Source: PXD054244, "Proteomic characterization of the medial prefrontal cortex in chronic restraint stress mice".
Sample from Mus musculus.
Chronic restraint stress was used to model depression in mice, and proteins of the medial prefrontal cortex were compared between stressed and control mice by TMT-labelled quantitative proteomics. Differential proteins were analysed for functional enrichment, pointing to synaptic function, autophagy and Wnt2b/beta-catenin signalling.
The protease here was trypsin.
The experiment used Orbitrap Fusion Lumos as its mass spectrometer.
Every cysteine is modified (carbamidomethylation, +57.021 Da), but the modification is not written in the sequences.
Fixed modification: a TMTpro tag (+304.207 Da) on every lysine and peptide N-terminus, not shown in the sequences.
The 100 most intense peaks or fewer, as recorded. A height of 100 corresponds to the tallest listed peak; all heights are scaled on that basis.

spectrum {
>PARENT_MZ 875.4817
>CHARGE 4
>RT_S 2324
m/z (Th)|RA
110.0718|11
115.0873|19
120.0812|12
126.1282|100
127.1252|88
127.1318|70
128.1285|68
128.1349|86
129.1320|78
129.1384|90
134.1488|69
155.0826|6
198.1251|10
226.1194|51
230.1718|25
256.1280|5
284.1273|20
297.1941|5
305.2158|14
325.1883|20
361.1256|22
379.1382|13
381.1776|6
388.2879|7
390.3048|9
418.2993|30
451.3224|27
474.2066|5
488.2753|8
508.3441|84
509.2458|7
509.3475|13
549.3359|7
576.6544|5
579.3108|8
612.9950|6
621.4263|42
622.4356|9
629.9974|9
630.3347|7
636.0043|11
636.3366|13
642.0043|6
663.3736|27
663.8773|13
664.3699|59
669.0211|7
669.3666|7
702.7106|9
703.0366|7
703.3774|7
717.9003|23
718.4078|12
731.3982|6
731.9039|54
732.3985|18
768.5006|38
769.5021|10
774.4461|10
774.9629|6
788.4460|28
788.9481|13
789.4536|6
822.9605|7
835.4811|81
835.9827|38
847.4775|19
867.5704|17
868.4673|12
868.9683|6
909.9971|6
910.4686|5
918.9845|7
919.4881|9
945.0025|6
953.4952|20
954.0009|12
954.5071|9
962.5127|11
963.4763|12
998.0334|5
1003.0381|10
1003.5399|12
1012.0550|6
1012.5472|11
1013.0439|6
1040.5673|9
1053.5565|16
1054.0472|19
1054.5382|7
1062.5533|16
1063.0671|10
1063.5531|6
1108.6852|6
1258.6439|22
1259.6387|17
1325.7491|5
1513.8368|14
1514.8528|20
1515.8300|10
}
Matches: {"EKIEGCHICTSVTPGEPQVFLGK": "99%"}
Formula: C136[13C]21H255N33[15N]6O45S2 | Calculated monoisotopic mass: 3497.8832 Da | Share of listed intensity explained: 67% | Cleavages seen: 14 of 22 | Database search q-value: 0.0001 | Observed mass: 3497.898 Da | Order taken from the database: E1-E4, G5-C6, P14-Q18
Fragment annotation:
  110.07 imm. H
  120.08 imm. F
  126.13 tag reporter
  127.13 tag reporter
  127.13 tag reporter
  128.13 tag reporter
  128.13 tag reporter
  129.13 tag reporter
  129.14 tag reporter
  134.15 tag reporter
  155.08 int(PG)
  198.13 int(PQ-CO)
  226.12 int(PQ)
  284.13 int(PGE)
  305.22 whole tag
  325.19 int(PQV)
  381.18 int(PGEP)
  451.32 y1+
  488.28 b7+++
  508.34 y2+
  509.35 y2+ isotope
  579.31 b9+++
  613.00 b10+++
  621.43 y3+
  642.00 b11+++
  663.37 b6++
  663.88 b6++ isotope
  731.90 b7++
  768.50 y4+
  769.50 y4+ isotope
  788.45 b8++
  788.95 b8++ isotope
  789.45 b8++ 2nd isotope
  822.96 y13-H2O++
  867.57 y5+
  868.47 b9++
  868.97 b9++ isotope
  910.00 b10-H2O++
  910.47 b10-NH3++
  918.98 b10++
  919.49 b10++ isotope
  953.50 b11-H2O++
  954.00 b11-H2O++ isotope
  954.51 b11-H2O++ 2nd isotope
  962.51 b11++
  1003.04 b12-H2O++
  1003.54 b12-H2O++ isotope
  1012.06 b12++
  1053.56 b13-H2O++
  1062.55 b13++
  1108.69 b4+
  1325.75 b6+